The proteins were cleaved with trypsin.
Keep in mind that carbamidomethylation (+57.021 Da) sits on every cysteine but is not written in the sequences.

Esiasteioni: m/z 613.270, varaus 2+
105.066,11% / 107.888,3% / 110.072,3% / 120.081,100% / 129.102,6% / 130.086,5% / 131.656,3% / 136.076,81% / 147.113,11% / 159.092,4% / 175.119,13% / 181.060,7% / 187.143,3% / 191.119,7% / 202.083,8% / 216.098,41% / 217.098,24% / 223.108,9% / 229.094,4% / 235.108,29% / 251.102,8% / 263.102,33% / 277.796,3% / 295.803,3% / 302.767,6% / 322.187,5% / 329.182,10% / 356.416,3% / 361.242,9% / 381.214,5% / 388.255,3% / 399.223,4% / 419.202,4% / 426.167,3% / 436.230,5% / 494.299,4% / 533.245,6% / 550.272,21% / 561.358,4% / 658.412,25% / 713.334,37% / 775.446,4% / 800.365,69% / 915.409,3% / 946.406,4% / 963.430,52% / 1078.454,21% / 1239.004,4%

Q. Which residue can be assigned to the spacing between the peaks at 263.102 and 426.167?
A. Gap of 163.065 observed, consistent with residue mass 163.063 for tyrosine (Y).

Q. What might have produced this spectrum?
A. FDYSYNNFR - 99%

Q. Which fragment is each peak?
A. imm F = 120.081, imm Y = 136.076, y1 = 175.119, internal-YS-CO = 223.108, internal-NN = 229.094, a2 = 235.108, internal-YS = 251.102, b2 = 263.102, y2 = 322.187, y3-NH3 = 419.202, b3 = 426.167, y3 = 436.230, y4-NH3 = 533.245, y4 = 550.272, y5 = 713.334, y6 = 800.365, y7-NH3 = 946.406, y7 = 963.430, y8 = 1078.454

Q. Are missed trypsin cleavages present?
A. Missed cleavages: none.

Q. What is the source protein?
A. Teneurin-1 (Tenm1, Q9WTS4, Mus musculus), residues 2045 to 2053 (other genes whose proteins hold it: 1).

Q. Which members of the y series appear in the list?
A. y1, y2, y3, y4, y5, y6, y7 and y8.